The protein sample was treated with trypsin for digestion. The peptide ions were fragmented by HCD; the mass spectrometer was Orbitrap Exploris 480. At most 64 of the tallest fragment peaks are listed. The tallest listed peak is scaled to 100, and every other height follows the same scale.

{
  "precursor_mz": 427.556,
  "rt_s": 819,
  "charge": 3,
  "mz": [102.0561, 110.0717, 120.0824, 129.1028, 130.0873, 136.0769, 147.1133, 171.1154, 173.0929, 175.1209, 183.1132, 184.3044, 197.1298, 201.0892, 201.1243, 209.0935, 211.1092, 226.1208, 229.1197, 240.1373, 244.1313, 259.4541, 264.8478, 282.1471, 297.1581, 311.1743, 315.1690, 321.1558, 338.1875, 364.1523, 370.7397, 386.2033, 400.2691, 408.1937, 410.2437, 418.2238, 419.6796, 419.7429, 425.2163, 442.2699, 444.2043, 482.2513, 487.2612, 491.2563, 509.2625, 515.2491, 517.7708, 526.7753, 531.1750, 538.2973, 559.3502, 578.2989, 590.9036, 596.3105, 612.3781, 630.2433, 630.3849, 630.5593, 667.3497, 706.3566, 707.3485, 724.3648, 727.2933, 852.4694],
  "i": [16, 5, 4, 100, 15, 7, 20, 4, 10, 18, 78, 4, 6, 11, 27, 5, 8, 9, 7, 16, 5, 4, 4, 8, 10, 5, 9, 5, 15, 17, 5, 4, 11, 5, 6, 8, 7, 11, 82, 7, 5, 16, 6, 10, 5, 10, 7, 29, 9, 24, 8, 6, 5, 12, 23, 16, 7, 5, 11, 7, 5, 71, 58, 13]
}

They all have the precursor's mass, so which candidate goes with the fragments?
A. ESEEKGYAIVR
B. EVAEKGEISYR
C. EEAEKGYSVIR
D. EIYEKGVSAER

EVAEKGEISYR (B).

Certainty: 99%
Marked peaks:
* 102.0561 = a1
* 136.0769 = immonium Y
* 171.1154 = int. VA
* 173.0929 = int. AE-CO
* 175.1209 = y1
* 201.0892 = int. AE
* 201.1243 = a2
* 211.1092 = b2-H2O
* 229.1197 = b2
* 282.1471 = b3-H2O
* 297.1581 = int. EKG-H2O
* 315.1690 = int. EKG
* 321.1558 = y2-NH3
* 338.1875 = y2
* 386.2033 = int. AEKG
* 408.1937 = y3-NH3
* 418.2238 = y7-NH3++
* 425.2163 = y3
* 482.2513 = y8-H2O++
* 491.2563 = y8++
* 517.7708 = y9-H2O++
* 526.7753 = y9++
* 538.2973 = y4
* 596.3105 = b6-H2O
* 667.3497 = y5
* 706.3566 = y6-H2O
* 707.3485 = y6-NH3
* 724.3648 = y6
* 852.4694 = y7